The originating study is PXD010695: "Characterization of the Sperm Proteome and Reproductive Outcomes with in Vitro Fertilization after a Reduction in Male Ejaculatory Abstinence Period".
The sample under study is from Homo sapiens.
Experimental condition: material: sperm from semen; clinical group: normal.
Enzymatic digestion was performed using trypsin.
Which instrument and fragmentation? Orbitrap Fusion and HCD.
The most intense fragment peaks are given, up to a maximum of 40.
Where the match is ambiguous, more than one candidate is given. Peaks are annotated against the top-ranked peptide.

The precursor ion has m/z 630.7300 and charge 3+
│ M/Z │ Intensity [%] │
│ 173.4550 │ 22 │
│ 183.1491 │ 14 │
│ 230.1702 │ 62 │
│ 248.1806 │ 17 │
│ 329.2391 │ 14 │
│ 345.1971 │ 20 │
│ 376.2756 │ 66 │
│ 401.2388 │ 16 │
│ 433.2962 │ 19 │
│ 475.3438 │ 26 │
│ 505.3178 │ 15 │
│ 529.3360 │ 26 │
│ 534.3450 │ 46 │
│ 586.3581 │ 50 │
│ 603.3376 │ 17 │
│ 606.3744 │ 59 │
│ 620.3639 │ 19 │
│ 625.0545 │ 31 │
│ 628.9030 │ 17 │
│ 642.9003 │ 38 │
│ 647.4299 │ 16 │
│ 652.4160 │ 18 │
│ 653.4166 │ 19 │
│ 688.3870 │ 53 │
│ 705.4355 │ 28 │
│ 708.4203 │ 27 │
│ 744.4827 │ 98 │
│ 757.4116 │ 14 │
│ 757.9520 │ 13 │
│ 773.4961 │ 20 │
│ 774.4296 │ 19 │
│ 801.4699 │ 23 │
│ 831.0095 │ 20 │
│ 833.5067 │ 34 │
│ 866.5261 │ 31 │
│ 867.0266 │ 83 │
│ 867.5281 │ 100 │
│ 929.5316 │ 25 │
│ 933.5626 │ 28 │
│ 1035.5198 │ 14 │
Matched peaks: 376.2756 -> y1, 475.3438 -> y2, 833.5067 -> y5, 773.4961 -> y9^2+, 345.1971 -> b1, 529.3360 -> b5^2+, 586.3581 -> b6^2+, 642.9003 -> b7^2+, 708.4203 -> b8^2+, 757.9520 -> b9^2+, 625.0545 -> p-NH3^3+, 230.1702 -> cleaved tag
Top hit: (tmt)-DLK(tmt)LENIMVK(tmt)
Estimated confidence: near certain, 99%
Mods: a TMT 6/10/11-plex tag on the N-terminus, a TMT 6/10/11-plex tag on K3 and a TMT 6/10/11-plex tag on K10
Formula: C77[13C]12H155N16[15N]3O22S
Explained intensity: 32%
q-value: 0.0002
Taxon: Homo sapiens
Order taken from the database: L2-E5